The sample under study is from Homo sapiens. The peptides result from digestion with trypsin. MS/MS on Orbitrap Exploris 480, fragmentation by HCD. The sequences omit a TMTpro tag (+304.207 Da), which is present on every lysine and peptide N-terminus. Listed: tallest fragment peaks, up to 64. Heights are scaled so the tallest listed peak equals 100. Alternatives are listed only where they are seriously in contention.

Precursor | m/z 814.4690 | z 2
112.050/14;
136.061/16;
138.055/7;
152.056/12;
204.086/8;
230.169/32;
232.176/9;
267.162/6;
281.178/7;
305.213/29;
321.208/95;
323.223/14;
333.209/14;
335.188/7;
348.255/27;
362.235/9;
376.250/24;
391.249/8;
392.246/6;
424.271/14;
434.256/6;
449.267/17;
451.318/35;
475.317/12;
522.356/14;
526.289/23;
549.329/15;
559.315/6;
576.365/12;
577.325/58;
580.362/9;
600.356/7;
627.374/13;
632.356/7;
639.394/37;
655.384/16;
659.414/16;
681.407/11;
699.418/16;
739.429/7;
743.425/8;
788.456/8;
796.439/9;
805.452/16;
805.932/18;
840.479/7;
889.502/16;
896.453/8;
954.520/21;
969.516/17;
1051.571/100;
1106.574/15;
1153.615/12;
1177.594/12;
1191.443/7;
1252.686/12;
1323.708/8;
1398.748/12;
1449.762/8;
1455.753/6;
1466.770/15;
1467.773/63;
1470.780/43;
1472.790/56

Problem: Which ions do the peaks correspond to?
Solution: y1 +K 451.32, y2 +A 522.36, y3 +H 659.41, y4 +E 788.46, y5 +T 889.50, y7 +TY 1153.62, y8 +V 1252.69, b1 +A 376.25, b2 +V 475.32, b3 +T 576.37, b4 +Y 739.43, b5 +T 840.48, b6 +E 969.52, b7 +H 1106.57, a1 348.26, whole tag 305.21

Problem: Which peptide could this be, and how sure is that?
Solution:
  AVTYTEHAK	very high, 99%

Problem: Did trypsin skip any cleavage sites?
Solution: No missed sites.